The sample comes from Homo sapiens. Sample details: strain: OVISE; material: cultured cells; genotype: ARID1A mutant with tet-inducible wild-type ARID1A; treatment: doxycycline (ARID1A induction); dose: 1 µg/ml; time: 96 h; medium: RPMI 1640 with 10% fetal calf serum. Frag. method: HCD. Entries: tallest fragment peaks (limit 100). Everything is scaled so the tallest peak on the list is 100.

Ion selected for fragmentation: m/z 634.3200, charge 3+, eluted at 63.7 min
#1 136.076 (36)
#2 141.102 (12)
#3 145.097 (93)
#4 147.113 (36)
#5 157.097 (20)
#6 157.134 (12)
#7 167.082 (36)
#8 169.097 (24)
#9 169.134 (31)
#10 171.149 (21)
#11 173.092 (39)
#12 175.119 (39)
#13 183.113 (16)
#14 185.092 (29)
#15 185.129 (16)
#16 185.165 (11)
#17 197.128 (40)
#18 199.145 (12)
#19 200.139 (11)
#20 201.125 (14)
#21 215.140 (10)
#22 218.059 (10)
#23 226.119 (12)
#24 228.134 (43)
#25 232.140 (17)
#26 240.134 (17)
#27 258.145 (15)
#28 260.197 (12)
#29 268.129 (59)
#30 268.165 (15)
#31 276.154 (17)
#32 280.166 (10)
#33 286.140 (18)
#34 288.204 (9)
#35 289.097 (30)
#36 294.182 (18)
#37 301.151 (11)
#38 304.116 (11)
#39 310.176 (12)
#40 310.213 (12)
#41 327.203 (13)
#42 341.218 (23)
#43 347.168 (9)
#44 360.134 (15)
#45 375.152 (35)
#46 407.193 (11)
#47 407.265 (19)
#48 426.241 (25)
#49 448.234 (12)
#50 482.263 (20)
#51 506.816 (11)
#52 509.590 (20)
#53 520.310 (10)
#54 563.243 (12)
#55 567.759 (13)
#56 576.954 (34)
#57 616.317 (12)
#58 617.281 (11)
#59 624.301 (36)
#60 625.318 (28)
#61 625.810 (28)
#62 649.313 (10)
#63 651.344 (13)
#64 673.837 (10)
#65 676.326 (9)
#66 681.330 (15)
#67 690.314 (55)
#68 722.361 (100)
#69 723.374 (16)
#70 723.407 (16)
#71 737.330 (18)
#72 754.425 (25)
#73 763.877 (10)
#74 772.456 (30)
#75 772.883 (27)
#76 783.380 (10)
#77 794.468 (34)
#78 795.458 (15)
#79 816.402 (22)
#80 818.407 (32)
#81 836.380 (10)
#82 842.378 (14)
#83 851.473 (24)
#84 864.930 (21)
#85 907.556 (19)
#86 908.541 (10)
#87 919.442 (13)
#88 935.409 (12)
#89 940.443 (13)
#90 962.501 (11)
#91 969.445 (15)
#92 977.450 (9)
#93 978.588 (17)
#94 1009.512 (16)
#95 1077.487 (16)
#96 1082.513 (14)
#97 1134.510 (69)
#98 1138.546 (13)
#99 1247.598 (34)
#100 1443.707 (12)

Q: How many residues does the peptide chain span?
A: It contains 19 residues.

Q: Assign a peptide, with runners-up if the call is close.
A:
1) TAPSTPVIGGSDKPGMEEK - 99%

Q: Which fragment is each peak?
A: {"y14++": 722.361, "a2": 145.097, "y11": 1134.510, "PST-H2O internal": 268.129, "y6": 690.314, "IGG internal": 228.134, "b2": 173.092, "y12++": 624.301, "y1": 147.113, "y12": 1247.598, "y17+++": 576.954, "y7": 818.407, "y15++": 772.883, "y16++": 816.402, "y17++": 864.930, "PSTPV internal": 482.263, "PST internal": 286.140, "y2": 276.154, "y10": 1077.487, "y2-H2O": 258.145, "y11++": 567.759, "VIGG internal": 327.203, "PVI internal": 310.213, "y14": 1443.707, "y15-H2O++": 763.877, "y13++": 673.837}